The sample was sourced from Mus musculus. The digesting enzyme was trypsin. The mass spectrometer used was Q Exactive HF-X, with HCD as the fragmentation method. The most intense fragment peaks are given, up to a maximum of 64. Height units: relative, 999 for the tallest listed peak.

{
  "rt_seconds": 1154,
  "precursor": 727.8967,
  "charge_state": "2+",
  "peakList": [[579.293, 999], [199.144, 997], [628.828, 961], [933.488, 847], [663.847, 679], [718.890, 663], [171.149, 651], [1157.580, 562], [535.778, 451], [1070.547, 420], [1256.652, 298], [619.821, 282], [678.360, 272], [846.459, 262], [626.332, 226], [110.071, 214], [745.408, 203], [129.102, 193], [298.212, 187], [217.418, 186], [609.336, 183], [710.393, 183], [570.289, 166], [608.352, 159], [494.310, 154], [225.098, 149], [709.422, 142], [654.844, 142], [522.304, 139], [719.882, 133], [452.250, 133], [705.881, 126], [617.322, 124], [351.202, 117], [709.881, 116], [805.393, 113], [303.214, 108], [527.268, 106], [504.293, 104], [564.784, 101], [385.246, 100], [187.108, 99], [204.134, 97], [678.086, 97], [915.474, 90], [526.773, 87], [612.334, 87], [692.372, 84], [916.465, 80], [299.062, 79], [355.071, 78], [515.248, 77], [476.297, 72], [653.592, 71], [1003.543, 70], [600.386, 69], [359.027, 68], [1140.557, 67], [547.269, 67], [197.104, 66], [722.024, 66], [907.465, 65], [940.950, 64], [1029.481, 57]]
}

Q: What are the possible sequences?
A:
- VVVSHSTHRTFGK, 99%

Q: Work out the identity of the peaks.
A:
204.13 → y(2)
351.20 → y(3)
452.25 → y(4)
608.35 → y(5)
745.41 → y(6)
846.46 → y(7)
933.49 → y(8)
1070.55 → y(9)
535.78 → y(9)++
1157.58 → y(10)
579.29 → y(10)++
1256.65 → y(11)
628.83 → y(11)++
678.36 → y(12)++
199.14 → b(2)
298.21 → b(3)
385.25 → b(4)
522.30 → b(5)
609.34 → b(6)
1003.54 → b(9)
626.33 → b(11)++
654.84 → b(12)++
129.10 → y(1)-H2O
187.11 → y(2)-NH3
915.47 → y(8)-H2O
916.47 → y(8)-NH3
526.77 → y(9)-H2O++
527.27 → y(9)-NH3++
1140.56 → y(10)-NH3
570.29 → y(10)-H2O++
619.82 → y(11)-H2O++
504.29 → b(5)-H2O
692.37 → b(7)-H2O
617.32 → b(11)-H2O++
171.15 → a(2)
494.31 → a(5)
718.89 → prec-H2O++
197.10 → internal SH-CO
225.10 → internal SH
110.07 → Imm-H